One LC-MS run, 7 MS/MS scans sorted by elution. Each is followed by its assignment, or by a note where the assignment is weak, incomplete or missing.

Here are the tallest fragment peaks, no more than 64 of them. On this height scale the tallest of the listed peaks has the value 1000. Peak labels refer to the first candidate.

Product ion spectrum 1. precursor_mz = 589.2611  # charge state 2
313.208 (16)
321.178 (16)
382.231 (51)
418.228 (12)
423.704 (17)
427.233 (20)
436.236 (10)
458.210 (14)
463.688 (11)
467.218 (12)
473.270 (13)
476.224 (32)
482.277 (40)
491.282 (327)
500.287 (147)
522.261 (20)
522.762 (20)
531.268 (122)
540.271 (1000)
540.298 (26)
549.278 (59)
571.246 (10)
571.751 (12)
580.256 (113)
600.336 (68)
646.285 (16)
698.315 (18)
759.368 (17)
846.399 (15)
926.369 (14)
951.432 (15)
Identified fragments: b2 = 313.208 | y3 = 321.178 | b3-H3PO4 = 382.231 | b7-H3PO4 2+ = 423.704 | b7-H2O 2+ = 463.688 | b8-H3PO4 2+ = 467.218 | p-H3PO4 2+ = 540.271 | p-H2O 2+ = 580.256 | y6-H3PO4 = 600.336 | b5-H3PO4 = 646.285 | y6 = 698.315 | b6-H3PO4 = 759.368 | b7-H3PO4 = 846.399 | b7-H2O = 926.369
Ranking:
- RRS[Phospho]PS[Phospho]LSSK	0.98

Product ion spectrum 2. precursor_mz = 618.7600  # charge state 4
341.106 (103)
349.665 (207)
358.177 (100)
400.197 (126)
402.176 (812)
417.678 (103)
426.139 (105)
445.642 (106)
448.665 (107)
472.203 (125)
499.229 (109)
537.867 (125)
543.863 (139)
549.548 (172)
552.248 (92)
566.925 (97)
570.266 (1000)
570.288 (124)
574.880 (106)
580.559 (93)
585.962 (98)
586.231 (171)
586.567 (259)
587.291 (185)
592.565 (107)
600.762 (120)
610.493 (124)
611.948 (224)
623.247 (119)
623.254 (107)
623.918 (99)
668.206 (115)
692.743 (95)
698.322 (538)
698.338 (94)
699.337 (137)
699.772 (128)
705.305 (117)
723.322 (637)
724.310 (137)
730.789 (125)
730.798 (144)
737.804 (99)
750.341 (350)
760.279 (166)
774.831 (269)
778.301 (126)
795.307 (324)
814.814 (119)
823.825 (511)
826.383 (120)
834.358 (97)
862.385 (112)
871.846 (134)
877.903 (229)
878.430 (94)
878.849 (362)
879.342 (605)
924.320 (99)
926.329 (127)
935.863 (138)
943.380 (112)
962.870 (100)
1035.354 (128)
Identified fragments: b6 2+ = 349.665 | b3 = 402.176 | y6-NH3 2+ = 417.678 | b4 = 499.229 | y12 3+ = 549.548 | b5 = 570.266 | y9-NH3 2+ = 600.762 | b6 = 698.322 | y5 = 723.322 | y10 2+ = 730.789 | y11 2+ = 795.307 | y12-H2O 2+ = 814.814 | y12 2+ = 823.825 | b7 = 826.383 | y6-NH3 = 834.358 | y13-H2O 2+ = 878.849 | y13-NH3 2+ = 879.342
Ranking:
- THYPAQQGEY[Phospho]QTHQPVY[Phospho]HK	0.75
- THYPAQQGEYQT[Phospho]HQPVY[Phospho]HK	0.10
Too few site-determining ions to place the modification firmly.

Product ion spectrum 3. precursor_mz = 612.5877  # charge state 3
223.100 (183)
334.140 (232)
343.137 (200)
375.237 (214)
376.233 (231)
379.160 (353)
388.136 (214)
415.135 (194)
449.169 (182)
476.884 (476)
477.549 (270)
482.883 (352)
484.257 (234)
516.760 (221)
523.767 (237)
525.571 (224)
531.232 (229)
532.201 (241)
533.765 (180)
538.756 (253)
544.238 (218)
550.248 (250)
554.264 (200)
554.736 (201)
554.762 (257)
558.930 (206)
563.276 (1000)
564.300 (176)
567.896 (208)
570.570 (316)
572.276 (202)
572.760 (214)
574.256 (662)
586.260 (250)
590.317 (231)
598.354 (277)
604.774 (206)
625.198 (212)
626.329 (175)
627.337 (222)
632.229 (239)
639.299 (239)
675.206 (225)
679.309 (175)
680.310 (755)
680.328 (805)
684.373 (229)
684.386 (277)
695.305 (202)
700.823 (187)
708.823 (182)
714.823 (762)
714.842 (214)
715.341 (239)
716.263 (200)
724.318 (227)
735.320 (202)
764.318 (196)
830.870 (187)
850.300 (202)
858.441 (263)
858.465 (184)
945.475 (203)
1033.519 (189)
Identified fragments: b4 = 379.160 | y4 = 484.257 | y11-H3PO4 2+ = 572.276 | y13-H3PO4 2+ = 680.310 | y6 = 684.373 | y8 = 858.441 | y9 = 945.475
Ranking:
- AGYSTDES[Phospho]SSSSLHATR	0.45
- AGYST[Phospho]DESSSSSLHATR	0.30
- AGY[Phospho]STDESSSSSLHATR	0.05
Too few site-determining ions to place the modification firmly.

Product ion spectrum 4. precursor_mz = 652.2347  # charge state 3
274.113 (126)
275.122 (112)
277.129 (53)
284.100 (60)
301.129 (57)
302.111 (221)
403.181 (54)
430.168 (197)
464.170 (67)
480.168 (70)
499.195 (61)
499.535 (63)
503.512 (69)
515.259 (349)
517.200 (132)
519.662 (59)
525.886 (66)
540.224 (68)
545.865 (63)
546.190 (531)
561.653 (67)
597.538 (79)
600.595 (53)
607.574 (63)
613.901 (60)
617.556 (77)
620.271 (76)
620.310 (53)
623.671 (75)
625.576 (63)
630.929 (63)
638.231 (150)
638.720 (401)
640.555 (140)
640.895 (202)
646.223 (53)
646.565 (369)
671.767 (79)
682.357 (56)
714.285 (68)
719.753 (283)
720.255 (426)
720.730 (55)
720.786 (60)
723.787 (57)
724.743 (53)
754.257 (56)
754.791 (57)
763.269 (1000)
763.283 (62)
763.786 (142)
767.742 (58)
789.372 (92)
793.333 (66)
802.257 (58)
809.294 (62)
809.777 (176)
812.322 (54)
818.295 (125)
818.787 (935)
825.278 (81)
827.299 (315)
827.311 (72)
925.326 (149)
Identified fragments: b2-H2O = 284.100 | b2 = 302.111 | b3 = 430.168 | b4-H2O = 499.195 | y4 = 515.259 | b4 = 517.200 | y8 2+ = 638.231 | p-H2O 3+ = 646.223 | p-NH3 3+ = 646.565 | y9 2+ = 719.753 | y9 2+ 13C = 720.255 | b9 2+ = 720.730 | y10-H2O 2+ = 754.257 | y10 2+ = 763.269 | y6 = 789.372 | y11-H2O 2+ = 818.295 | y11-NH3 2+ = 818.787 | y11 2+ = 827.299
Ranking:
- DWQSYY[Phospho]Y[Phospho]HHPQDR	0.90
- DWQSY[Phospho]Y[Phospho]YHHPQDR	0.05
Too few site-determining ions to place the modification firmly.

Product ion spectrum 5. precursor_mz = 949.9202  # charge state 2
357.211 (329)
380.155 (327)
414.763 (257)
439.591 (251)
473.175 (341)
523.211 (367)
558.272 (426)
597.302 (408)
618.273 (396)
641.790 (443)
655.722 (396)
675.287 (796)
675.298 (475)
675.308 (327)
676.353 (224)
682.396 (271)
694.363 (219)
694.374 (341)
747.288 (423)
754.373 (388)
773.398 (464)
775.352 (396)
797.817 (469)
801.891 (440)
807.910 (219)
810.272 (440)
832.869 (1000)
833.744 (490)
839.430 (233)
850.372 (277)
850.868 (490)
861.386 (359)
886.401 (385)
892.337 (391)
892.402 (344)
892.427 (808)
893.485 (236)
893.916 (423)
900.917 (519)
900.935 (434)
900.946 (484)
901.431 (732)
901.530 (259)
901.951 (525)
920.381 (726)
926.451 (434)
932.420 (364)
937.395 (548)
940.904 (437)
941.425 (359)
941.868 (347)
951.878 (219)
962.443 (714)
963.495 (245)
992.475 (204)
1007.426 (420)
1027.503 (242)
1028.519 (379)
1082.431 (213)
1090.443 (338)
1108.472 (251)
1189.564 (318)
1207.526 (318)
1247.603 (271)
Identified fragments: b6-H3PO4 = 597.302 | y5 = 618.273 | y6 = 675.287 | b8-H3PO4 = 839.430 | y15 2+ = 850.372 | y15 2+ 13C = 850.868 | p-H3PO4 2+ = 900.935 | p-H3PO4 2+ 13C = 901.431 | b8-NH3 = 920.381 | b9-H3PO4 = 926.451 | b8 = 937.395 | p-H2O 2+ = 940.904 | y9 = 962.443 | b9-NH3 = 1007.426 | b10-H3PO4 = 1027.503 | b10-NH3 = 1108.472 | b11-NH3 = 1207.526
Ranking:
- QASQLS[Phospho]LESTVGPC[Carbamidomethyl]GER	0.75
- QAS[Phospho]QLSLESTVGPC[Carbamidomethyl]GER	0.15
Too few site-determining ions to place the modification firmly.

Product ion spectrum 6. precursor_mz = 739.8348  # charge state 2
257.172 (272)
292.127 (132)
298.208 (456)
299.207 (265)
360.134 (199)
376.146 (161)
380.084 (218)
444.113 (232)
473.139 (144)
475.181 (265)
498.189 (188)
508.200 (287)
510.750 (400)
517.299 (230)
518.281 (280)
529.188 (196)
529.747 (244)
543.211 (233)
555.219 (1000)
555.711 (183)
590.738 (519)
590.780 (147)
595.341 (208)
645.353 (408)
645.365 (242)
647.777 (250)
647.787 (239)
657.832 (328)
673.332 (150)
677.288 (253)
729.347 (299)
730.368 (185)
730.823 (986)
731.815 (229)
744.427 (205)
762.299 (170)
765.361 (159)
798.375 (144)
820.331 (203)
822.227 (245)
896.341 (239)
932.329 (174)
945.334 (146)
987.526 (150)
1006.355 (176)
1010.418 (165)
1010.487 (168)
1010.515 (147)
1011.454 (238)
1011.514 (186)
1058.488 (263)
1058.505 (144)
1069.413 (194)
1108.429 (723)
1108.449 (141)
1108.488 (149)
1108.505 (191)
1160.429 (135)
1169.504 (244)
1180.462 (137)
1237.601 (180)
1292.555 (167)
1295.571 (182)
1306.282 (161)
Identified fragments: b2 = 292.127 | b4-NH3 = 475.181 | y5 = 517.299 | y9 2+ = 529.747 | y6 = 645.353 | p-H2O 2+ = 730.823 | y7 = 744.427 | b7-NH3 = 945.334 | y9 = 1058.488
Ranking:
- QYEAY[Phospho]VQALEGK	0.90

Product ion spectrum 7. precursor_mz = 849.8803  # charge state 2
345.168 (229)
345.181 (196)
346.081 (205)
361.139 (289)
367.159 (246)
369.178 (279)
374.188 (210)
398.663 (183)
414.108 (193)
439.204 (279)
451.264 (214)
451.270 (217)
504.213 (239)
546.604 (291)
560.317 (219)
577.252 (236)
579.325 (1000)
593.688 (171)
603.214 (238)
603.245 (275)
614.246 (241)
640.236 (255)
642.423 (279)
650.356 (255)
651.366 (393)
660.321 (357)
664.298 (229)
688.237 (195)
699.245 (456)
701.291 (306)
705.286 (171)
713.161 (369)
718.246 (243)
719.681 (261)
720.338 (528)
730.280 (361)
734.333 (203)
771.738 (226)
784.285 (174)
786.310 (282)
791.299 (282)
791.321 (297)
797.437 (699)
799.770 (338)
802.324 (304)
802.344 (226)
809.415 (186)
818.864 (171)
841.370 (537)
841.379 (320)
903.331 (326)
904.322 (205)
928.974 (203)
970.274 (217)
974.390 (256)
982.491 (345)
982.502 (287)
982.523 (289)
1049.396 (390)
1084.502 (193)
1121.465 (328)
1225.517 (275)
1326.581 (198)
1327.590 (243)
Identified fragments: y3 = 451.264 | y4 = 579.325 | y5 = 650.356 | b6-H2O = 699.245 | y11 2+ = 720.338 | y6 = 797.437 | p-NH3 2+ = 841.370 | y8 = 982.502 | b9 = 1049.396 | y9 = 1225.517 | y10 = 1326.581 | y10 13C = 1327.590
Ranking:
- SGDITY[Phospho]GQFAQLYR	0.80
- SGDIT[Phospho]YGQFAQLYR	0.20
Too few site-determining ions to place the modification firmly.

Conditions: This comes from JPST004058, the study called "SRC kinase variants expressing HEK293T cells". Species of origin: Homo sapiens. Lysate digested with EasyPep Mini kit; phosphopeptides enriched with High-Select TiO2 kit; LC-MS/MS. Sample conditions: strain: HEK293T; material: cell lysate; extract: TiO2 phosphopeptide enrichment. The protein sample was treated with trypsin for digestion.